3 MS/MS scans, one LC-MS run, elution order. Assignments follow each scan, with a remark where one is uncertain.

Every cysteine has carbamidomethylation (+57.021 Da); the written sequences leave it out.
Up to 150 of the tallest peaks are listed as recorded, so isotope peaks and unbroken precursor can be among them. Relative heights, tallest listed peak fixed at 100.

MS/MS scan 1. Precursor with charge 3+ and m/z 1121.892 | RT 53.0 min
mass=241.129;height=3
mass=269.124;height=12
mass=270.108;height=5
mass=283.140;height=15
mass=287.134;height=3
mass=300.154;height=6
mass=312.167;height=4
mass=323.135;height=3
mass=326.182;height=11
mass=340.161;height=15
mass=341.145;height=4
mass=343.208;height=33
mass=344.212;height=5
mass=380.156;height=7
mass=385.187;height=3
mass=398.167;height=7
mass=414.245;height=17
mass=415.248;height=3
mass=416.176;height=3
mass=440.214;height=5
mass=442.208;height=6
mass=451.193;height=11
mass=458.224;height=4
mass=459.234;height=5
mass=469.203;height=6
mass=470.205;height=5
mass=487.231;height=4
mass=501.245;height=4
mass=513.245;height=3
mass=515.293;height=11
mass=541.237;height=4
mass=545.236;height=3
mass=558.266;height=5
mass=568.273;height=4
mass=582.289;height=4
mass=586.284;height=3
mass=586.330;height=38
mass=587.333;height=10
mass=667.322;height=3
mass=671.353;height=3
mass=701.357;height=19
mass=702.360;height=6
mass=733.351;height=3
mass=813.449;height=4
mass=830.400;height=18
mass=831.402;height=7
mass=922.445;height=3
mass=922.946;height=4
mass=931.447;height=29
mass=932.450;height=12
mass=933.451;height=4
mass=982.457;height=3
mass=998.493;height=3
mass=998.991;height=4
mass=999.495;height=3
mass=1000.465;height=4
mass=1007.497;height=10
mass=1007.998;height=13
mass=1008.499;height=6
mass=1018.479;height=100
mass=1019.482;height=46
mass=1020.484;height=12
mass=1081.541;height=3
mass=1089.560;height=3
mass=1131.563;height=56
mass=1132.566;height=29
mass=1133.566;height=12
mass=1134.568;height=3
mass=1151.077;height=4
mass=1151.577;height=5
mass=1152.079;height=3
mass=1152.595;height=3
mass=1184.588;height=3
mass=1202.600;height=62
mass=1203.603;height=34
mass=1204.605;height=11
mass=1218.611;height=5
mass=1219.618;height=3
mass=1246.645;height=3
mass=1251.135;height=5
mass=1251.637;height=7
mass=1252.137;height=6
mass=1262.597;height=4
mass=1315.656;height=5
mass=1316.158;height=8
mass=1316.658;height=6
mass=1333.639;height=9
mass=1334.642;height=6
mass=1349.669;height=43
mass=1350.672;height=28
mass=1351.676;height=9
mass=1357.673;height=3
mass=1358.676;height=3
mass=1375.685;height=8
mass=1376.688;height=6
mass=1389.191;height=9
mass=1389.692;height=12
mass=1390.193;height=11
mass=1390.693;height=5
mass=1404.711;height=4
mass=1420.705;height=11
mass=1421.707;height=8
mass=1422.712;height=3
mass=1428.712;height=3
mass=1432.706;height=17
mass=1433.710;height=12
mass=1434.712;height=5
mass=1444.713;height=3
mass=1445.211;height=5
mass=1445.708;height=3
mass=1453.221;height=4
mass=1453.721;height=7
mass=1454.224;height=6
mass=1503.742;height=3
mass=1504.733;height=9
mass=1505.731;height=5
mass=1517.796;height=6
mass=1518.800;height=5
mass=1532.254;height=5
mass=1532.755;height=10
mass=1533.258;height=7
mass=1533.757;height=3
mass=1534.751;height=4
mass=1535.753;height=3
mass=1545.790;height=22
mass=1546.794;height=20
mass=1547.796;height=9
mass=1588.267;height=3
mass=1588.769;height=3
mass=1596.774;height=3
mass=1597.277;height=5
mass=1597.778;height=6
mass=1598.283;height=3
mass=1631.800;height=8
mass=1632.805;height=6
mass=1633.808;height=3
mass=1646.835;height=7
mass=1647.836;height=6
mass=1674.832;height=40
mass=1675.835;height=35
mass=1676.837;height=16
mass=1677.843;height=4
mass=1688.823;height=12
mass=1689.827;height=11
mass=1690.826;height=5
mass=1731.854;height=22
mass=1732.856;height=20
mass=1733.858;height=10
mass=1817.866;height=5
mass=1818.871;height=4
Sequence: AVEGTQFESLRDVLEGPNAFAISTEDATAPAR selected as M+1
Posterior probability: 99%
Protein: Large ribosomal subunit protein uL10 (rplJ, C7G6S3)
Assigned peaks: 269.124 is int(GPN); 283.140 is int(PNA); 287.134 is int(GTQ); 300.154 is b3; 326.182 is y3-NH3; 340.161 is int(GPNA); 343.208 is y3; 344.212 is y3 iso1; 398.167 is int(EGPN); 414.245 is y4; 415.248 is y4 iso1; 416.176 is int(EGTQ); 440.214 is b5-H2O; 458.224 is b5; 501.245 is int(PNAFA); 515.293 is y5; 568.273 is b6-H2O; 586.284 is b6; 586.330 is y6; 587.333 is y6 iso1; 667.322 is b12²⁺; 701.357 is y7; 702.360 is y7 iso1; 733.351 is b7; 830.400 is y8; 831.402 is y8 iso1; 931.447 is y9; 932.450 is y9 iso1; 933.451 is y9 iso2; 998.493 is b19-H2O²⁺; 998.991 is b19-H2O²⁺ iso1; 999.495 is b19-H2O²⁺ iso2; 1000.465 is y10-H2O; 1007.497 is b19²⁺; 1007.998 is b19²⁺ iso1; 1008.499 is b19²⁺ iso2; 1018.479 is y10; 1019.482 is y10 iso1; 1020.484 is y10 iso2; 1131.563 is y11; 1132.566 is y11 iso1; 1133.566 is y11 iso2; 1134.568 is y11 iso3; 1151.077 is y22²⁺; 1151.577 is y22²⁺ iso1; 1152.079 is y22²⁺ iso2; 1184.588 is y12-H2O; 1202.600 is y12; 1203.603 is y12 iso1; 1204.605 is y12 iso2; 1218.611 is b11; 1219.618 is b11 iso1; 1251.135 is y24²⁺; 1251.637 is y24²⁺ iso1; 1252.137 is y24²⁺ iso2; 1315.656 is y25²⁺; 1316.158 is y25²⁺ iso1; 1316.658 is y25²⁺ iso2; 1333.639 is b12; 1334.642 is b12 iso1; 1349.669 is y13; 1350.672 is y13 iso1; 1351.676 is y13 iso2; 1404.711 is a13; 1420.705 is y14; 1421.707 is y14 iso1; 1422.712 is y14 iso2; 1432.706 is b13; 1433.710 is b13 iso1; 1434.712 is b13 iso2; 1444.713 is y27-NH3²⁺; 1445.211 is y27-NH3²⁺ iso1; 1445.708 is y27-NH3²⁺ iso2; 1453.221 is y27²⁺; 1453.721 is y27²⁺ iso1; 1454.224 is y27²⁺ iso2; 1503.742 is y28²⁺; 1517.796 is a14; 1518.800 is a14 iso1; 1532.254 is y29²⁺; 1532.755 is y29²⁺ iso1; 1533.258 is y29²⁺ iso2; 1533.757 is y29²⁺ iso3; 1534.751 is y15; 1535.753 is y15 iso1; 1545.790 is b14; 1546.794 is b14 iso1; 1547.796 is b14 iso2; 1588.267 is y30-NH3²⁺; 1588.769 is y30-NH3²⁺ iso1; 1596.774 is y30²⁺; 1597.277 is y30²⁺ iso1; 1597.778 is y30²⁺ iso2; 1598.283 is y30²⁺ iso3; 1631.800 is y16; 1632.805 is y16 iso1; 1633.808 is y16 iso2; 1646.835 is a15; 1647.836 is a15 iso1; 1674.832 is b15; 1675.835 is b15 iso1; 1676.837 is b15 iso2; 1677.843 is b15 iso3; 1688.823 is y17; 1689.827 is y17 iso1; 1690.826 is y17 iso2; 1731.854 is b16; 1732.856 is b16 iso1; 1733.858 is b16 iso2; 1817.866 is y18; 1818.871 is y18 iso1

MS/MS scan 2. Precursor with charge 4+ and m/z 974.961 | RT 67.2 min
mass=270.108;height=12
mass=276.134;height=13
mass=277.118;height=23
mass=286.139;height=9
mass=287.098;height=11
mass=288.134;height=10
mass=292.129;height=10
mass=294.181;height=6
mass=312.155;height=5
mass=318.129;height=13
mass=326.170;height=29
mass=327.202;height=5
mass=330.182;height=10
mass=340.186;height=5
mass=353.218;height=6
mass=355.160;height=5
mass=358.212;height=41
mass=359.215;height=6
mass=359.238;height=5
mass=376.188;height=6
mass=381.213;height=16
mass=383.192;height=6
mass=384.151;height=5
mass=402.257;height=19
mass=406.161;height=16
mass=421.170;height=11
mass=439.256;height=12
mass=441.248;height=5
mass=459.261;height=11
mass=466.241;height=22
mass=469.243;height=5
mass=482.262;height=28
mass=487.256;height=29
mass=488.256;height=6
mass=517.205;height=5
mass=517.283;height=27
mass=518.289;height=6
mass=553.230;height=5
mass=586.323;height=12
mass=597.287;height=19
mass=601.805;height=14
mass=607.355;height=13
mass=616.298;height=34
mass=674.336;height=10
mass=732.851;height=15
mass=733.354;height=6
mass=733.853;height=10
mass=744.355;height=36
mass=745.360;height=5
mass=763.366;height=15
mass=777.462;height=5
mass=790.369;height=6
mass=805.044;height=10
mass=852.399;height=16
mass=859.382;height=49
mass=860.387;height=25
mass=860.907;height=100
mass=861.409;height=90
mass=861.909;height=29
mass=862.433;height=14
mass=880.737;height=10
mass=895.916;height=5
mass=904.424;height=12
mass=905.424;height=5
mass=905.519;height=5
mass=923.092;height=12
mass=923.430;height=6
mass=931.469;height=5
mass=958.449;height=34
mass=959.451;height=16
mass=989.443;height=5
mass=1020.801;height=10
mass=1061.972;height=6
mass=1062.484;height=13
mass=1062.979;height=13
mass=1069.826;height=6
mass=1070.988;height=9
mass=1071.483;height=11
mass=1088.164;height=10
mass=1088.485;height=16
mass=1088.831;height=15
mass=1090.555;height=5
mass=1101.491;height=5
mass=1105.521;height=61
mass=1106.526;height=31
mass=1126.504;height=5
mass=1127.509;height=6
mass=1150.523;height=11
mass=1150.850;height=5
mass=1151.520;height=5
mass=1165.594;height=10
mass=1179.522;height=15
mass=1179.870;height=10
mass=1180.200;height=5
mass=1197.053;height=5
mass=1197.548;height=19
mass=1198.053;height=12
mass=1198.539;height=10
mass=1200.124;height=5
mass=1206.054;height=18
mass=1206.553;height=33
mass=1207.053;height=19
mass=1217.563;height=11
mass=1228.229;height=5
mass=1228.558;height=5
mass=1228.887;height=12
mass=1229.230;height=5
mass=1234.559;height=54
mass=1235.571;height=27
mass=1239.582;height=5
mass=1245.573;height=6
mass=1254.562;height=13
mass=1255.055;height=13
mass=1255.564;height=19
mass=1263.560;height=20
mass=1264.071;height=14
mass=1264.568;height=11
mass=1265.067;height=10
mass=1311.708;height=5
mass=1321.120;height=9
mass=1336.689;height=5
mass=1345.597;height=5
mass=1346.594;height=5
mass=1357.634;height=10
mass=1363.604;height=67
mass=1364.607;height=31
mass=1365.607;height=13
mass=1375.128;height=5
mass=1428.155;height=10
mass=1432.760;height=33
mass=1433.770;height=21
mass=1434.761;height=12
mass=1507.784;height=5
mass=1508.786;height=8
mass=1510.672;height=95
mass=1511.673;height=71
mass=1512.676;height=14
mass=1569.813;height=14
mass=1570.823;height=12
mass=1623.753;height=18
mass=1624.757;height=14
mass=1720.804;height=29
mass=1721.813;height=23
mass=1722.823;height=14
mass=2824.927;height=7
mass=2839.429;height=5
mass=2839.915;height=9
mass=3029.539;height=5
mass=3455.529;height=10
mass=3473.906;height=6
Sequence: VLFSADGFGSFGALN[Deamidated]GNVFADEVDFDRDWLDDARR selected as M+2
Posterior probability: 80%
Lower-ranked matches: VLFSADGFGSFGALNGN[Deamidated]VFADEVDFDRDWLDDARR selected as M+2 10%
Assigned peaks under the best match: 402.257 is y3; 466.241 is y7²⁺; 517.283 is y4; 518.289 is y4 iso1; 601.805 is y9²⁺; 732.851 is y11²⁺; 733.354 is y11²⁺ iso1; 733.853 is y11²⁺ iso2; 790.369 is y12²⁺; 895.916 is y14-NH3²⁺; 904.424 is y14²⁺; 923.092 is y24³⁺; 923.430 is y24³⁺ iso1; 931.469 is y7; 1061.972 is y17-H2O²⁺; 1062.484 is y17-NH3²⁺; 1062.979 is y17-NH3²⁺ iso1; 1070.988 is y17²⁺; 1071.483 is y17²⁺ iso1; 1088.164 is y29³⁺; 1126.504 is y30³⁺; 1197.053 is y20-H2O²⁺; 1197.548 is y20-NH3²⁺; 1198.053 is y20-NH3²⁺ iso1; 1206.054 is y20²⁺; 1206.553 is y20²⁺ iso1; 1207.053 is y20²⁺ iso2; 1228.229 is y33³⁺; 1228.558 is y33³⁺ iso1; 1228.887 is y33³⁺ iso2; 1229.230 is y33³⁺ iso3; 1254.562 is y21-H2O²⁺; 1255.055 is y21-H2O²⁺ iso1; 1255.564 is y21-H2O²⁺ iso2; 1263.560 is y21²⁺; 1264.071 is y21²⁺ iso1; 1264.568 is y21²⁺ iso2; 1265.067 is y21²⁺ iso3; 1375.128 is y24-H2O²⁺; 1623.753 is b30-NH3²⁺

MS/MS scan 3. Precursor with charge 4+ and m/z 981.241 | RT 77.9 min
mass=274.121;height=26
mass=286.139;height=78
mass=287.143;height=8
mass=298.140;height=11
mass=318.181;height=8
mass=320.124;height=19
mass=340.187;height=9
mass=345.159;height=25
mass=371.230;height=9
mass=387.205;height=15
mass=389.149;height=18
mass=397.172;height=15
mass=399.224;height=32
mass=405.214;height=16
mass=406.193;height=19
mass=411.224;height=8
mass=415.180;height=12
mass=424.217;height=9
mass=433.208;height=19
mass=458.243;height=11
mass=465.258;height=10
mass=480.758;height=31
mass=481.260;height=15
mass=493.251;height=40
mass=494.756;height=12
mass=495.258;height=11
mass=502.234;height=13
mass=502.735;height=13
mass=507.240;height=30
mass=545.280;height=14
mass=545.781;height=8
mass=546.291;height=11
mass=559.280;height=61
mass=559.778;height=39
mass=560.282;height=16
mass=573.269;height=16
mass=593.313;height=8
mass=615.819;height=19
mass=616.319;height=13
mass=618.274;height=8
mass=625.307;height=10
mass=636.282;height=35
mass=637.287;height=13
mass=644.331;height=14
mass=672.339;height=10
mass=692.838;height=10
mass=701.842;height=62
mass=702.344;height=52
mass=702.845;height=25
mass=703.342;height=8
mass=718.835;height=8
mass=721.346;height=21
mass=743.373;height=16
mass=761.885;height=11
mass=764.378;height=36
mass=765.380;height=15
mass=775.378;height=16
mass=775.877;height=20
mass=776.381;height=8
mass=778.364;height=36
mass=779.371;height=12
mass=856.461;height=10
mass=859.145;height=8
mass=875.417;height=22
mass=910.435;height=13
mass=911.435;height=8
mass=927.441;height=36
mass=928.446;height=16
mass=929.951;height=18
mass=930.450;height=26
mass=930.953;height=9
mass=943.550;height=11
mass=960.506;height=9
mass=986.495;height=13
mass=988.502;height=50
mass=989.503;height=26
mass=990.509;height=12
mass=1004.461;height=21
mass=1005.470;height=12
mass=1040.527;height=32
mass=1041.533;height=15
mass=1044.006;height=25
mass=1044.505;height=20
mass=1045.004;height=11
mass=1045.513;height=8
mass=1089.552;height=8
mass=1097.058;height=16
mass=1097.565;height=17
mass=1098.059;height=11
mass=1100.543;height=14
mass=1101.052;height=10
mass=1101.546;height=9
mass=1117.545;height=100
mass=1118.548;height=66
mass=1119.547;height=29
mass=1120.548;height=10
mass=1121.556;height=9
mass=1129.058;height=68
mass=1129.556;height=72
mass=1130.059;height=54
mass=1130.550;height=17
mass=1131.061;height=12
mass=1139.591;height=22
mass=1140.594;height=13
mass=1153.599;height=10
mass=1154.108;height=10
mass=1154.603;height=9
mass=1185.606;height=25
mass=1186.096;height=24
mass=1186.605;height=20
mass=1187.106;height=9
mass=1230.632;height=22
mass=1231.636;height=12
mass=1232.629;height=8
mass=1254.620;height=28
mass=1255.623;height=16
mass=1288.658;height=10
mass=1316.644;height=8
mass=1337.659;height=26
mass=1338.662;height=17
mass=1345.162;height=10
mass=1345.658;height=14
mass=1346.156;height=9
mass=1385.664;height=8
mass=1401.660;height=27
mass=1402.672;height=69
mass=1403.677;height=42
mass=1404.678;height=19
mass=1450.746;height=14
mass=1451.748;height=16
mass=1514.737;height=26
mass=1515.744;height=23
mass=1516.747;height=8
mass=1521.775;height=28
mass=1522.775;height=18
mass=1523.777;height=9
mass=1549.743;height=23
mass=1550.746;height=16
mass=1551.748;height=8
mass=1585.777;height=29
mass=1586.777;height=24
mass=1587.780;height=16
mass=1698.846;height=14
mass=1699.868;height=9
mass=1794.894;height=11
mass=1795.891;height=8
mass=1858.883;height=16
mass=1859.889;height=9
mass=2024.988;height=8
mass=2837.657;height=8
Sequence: LGANHPMGPLELGDFIGLDICLAIM[Oxidation]DVLYKETGDSK selected as M+3
Posterior probability: 99%
Assigned peaks: 274.121 is int(IC); 286.139 is int(LGD); 287.143 is int(LGD) iso1; 318.181 is int(FIG); 320.124 is int(GDF); 340.187 is int(PLE); 345.159 is int(CLA); 387.205 is int(ICL); 389.149 is int(DIC); 399.224 is int(IGLD); 406.193 is y4; 415.180 is int(ELGD); 433.208 is int(LGDF); 458.243 is int(ICLA); 465.258 is a5; 493.251 is b5; 494.756 is b10²⁺; 495.258 is b10²⁺ iso1; 502.234 is int(LDIC); 507.240 is y5; 559.280 is b11²⁺; 559.778 is b11²⁺ iso1; 560.282 is b11²⁺ iso2; 615.819 is b12²⁺; 616.319 is b12²⁺ iso1; 618.274 is y6-H2O; 636.282 is y6; 637.287 is y6 iso1; 644.331 is b13²⁺; 692.838 is b14-H2O²⁺; 701.842 is b14²⁺; 702.344 is b14²⁺ iso1; 702.845 is b14²⁺ iso2; 703.342 is b14²⁺ iso3; 721.346 is b7; 764.378 is y7; 765.380 is y7 iso1; 775.378 is b15²⁺; 775.877 is b15²⁺ iso1; 776.381 is b15²⁺ iso2; 778.364 is b8; 779.371 is b8 iso1; 875.417 is b9; 927.441 is y8; 928.446 is y8 iso1; 929.951 is y16²⁺; 930.450 is y16²⁺ iso1; 930.953 is y16²⁺ iso2; 960.506 is a10; 986.495 is y17²⁺; 988.502 is b10; 989.503 is b10 iso1; 990.509 is b10 iso2; 1040.527 is y9; 1041.533 is y9 iso1; 1044.006 is y18²⁺; 1044.505 is y18²⁺ iso1; 1045.004 is y18²⁺ iso2; 1045.513 is y18²⁺ iso3; 1089.552 is a11; 1097.058 is y20-CH4SO²⁺; 1097.565 is y20-CH4SO²⁺ iso1; 1098.059 is y20-CH4SO²⁺ iso2; 1100.543 is y19²⁺; 1101.052 is y19²⁺ iso1; 1101.546 is y19²⁺ iso2; 1117.545 is b11; 1118.548 is b11 iso1; 1119.547 is b11 iso2; 1120.548 is b11 iso3; 1129.058 is y20²⁺; 1129.556 is y20²⁺ iso1; 1130.059 is y20²⁺ iso2; 1139.591 is y10; 1140.594 is y10 iso1; 1153.599 is y21-CH4SO²⁺; 1154.108 is y21-CH4SO²⁺ iso1; 1154.603 is y21-CH4SO²⁺ iso2; 1185.606 is y21²⁺; 1230.632 is b12; 1231.636 is b12 iso1; 1232.629 is b12 iso2; 1254.620 is y11; 1255.623 is y11 iso1; 1316.644 is y23²⁺; 1337.659 is y12-CH4SO; 1338.662 is y12-CH4SO iso1; 1345.162 is y24²⁺; 1345.658 is y24²⁺ iso1; 1346.156 is y24²⁺ iso2; 1385.664 is b14-NH3; 1401.660 is y12; 1402.672 is b14; 1403.677 is b14 iso1; 1404.678 is b14 iso2; 1450.746 is y13-CH4SO; 1451.748 is y13-CH4SO iso1; 1514.737 is y13; 1515.744 is y13 iso1; 1516.747 is y13 iso2; 1521.775 is y14-CH4SO; 1522.775 is y14-CH4SO iso1; 1523.777 is y14-CH4SO iso2; 1549.743 is b15; 1550.746 is b15 iso1; 1551.748 is b15 iso2; 1585.777 is y14; 1586.777 is y14 iso1; 1587.780 is y14 iso2; 1698.846 is y15; 1794.894 is y16-CH4SO; 1795.891 is y16-CH4SO iso1; 1858.883 is y16; 1859.889 is y16 iso1

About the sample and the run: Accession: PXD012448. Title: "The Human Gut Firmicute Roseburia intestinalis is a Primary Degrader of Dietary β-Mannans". The analysed material came from Roseburia intestinalis L1-82. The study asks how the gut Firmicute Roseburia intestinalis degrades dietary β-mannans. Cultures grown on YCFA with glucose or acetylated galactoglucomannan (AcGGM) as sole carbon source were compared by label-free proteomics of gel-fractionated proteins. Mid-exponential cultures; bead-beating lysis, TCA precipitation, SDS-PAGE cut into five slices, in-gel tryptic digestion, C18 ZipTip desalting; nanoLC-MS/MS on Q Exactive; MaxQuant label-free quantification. Recorded for this sample: strain: L1-82; genome: PRJNA30005; medium: YCFA with 0.5% glucose; time: mid-exponential phase. The enzyme used for digestion was trypsin. MS2 spectra: HCD, acquired on Q Exactive.